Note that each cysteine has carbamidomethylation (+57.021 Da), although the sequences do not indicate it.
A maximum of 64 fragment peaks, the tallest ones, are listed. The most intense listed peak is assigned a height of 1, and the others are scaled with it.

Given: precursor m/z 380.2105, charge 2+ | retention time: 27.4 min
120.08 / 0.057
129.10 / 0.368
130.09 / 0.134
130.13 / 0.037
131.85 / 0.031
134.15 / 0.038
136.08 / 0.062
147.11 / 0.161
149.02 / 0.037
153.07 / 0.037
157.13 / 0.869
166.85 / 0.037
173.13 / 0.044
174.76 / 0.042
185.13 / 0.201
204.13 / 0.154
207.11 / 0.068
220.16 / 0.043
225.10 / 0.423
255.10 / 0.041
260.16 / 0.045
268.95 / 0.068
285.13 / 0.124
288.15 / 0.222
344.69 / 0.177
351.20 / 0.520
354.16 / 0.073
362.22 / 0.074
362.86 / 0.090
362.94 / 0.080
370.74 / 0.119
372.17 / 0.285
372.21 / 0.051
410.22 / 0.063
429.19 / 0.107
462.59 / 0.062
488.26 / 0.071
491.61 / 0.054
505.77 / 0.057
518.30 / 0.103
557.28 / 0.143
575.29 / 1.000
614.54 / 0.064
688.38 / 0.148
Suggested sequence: ALSHFGK
Estimated probability: 0.99
Mods: none
Intensity explained: 78%
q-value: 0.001
Organism: Candida albicans
Residues the ladder does not order: none
Annotation: 120.08 -> Imm-F, 129.10 -> y1-H2O, 130.09 -> y1-NH3, 147.11 -> y1, 157.13 -> a2, 185.13 -> b2, 204.13 -> y2, 225.10 -> SH internal, 285.13 -> HF internal, 288.15 -> y5++, 344.69 -> y6++, 351.20 -> y3, 354.16 -> SHF-H2O internal, 372.17 -> SHF internal, 429.19 -> SHFG internal, 488.26 -> y4, 557.28 -> y5-H2O, 575.29 -> y5, 688.38 -> y6

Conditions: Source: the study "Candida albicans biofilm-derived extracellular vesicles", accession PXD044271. Sample source (organism): Candida albicans. Experimental condition: strain: SC5314; material: biofilm-derived extracellular vesicles; medium: RPMI 1640 with HEPES; time: 48 h biofilm growth. enzyme=trypsin. Source instrument: Q Exactive HF.